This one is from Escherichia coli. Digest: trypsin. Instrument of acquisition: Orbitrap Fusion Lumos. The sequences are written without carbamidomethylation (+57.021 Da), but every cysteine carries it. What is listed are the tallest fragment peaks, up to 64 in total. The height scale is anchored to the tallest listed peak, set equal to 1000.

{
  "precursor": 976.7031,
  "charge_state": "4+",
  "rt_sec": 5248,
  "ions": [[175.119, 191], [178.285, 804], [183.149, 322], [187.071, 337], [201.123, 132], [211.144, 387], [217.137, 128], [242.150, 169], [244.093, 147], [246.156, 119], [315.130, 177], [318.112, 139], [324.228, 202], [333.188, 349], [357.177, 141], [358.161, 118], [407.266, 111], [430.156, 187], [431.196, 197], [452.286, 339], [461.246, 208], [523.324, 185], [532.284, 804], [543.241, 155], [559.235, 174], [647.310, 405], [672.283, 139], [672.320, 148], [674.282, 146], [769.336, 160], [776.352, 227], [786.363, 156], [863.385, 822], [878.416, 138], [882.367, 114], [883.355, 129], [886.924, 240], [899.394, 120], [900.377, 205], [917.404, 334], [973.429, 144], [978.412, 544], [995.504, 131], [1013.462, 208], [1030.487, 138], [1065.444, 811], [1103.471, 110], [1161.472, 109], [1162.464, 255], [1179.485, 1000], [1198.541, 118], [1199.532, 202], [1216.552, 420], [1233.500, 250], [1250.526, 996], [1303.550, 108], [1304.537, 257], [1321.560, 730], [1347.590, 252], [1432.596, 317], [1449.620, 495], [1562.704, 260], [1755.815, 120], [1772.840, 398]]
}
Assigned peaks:
- 175.119: y1 +R
- 246.156: y2 +A
- 333.188: y3 +S
- 461.246: y4 +Q
- 532.284: y5 +A
- 647.310: y6 +D
- 776.352: y7 +E
- 863.385: y8 +S
- 978.412: y9 +D
- 1065.444: y10 +S
- 1179.485: y11 +N
- 1250.526: y12 +A
- 1321.560: y13 +A
- 1449.620: y14 +Q
- 1562.704: y15 +L
- 1772.840: y17 +PL
- 886.924: y17^2
- 201.123: b2 +LS
- 559.235: b5 +NDE
- 672.320: b6 +L
- 786.363: b7 +N
- 917.404: b8 +M
- 1030.487: b9 +L
- 1216.552: b11 +GE
- 1347.590: b12 +M
- 1161.472: y11-H2O
- 1162.464: y11-NH3
- 1233.500: y12-NH3
- 1303.550: y13-H2O
- 1304.537: y13-NH3
- 1432.596: y14-NH3
- 1755.815: y17-NH3
- 878.416: y17-NH3^2
- 769.336: b7-NH3
- 899.394: b8-H2O
- 900.377: b8-NH3
- 1013.462: b9-NH3
- 1198.541: b11-H2O
- 1199.532: b11-NH3
- 183.149: internal PL-CO
- 187.071: internal GE
- 211.144: internal PL
- 242.150: internal LQ
- 244.093: internal QD
- 315.130: internal GEQ
- 318.112: internal GEM
- 324.228: internal PLL
- 357.177: internal ELN
- 358.161: internal DEL
- 430.156: internal GEQD
- 431.196: internal MLGE
- 452.286: internal PLLQ
- 523.324: internal PLLQA
Best match: LSNDELNMLGEMIGEQDIEPLLQAANSDSEDAQSAR, 99%
PTMs: none
Molecular formula: C159H259N45O65S2
Intensity explained: 88%
Cleavages seen: 24 of 35
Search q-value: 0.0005
From protein: RNA polymerase-associated protein RapA (rapA, P60241)
Taxon: Escherichia coli